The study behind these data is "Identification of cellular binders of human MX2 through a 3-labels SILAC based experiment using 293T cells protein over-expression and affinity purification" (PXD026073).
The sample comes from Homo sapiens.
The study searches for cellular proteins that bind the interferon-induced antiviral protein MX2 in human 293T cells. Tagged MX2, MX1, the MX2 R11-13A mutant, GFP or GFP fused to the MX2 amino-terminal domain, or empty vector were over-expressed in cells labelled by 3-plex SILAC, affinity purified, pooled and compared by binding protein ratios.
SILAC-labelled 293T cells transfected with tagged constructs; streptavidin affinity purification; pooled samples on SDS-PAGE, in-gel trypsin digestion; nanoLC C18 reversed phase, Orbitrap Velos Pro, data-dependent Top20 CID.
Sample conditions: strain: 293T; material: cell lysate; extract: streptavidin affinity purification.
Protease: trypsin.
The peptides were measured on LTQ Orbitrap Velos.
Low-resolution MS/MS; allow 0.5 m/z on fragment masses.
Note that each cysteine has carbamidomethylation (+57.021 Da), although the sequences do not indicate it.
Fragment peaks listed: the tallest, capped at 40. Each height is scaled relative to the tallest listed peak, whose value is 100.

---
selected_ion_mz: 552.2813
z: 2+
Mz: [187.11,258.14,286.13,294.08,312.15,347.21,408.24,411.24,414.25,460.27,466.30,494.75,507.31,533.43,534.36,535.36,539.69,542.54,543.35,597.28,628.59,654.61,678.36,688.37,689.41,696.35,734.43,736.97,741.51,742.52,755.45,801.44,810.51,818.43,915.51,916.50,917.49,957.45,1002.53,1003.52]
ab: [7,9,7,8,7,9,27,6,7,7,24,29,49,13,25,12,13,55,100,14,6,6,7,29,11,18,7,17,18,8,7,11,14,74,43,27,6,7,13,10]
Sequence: TALSTSQETR(+10.01) - 85%; or anything else - 15%
PTMs: a heavy SILAC label on R10 | Theoretical neutral mass: 1102.5494 Da | Precursor mass error: -1.2 ppm | Matched intensity: 20% | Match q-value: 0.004 | From protein: Single-minded homolog 2 (SIM2, Q14190) | Location: 358-367 | Taxon: Homo sapiens | Measured neutral mass: 1102.548 Da | Stretches of unproven order: S4-Q7, E8-R10
What each peak is: 818.43: y7 | 466.30: y8^2 | 1002.53: y9 | 689.41: b7 | 258.14: a3 | 801.44: b8-17 or y7-17 | 1003.52: y9 iso1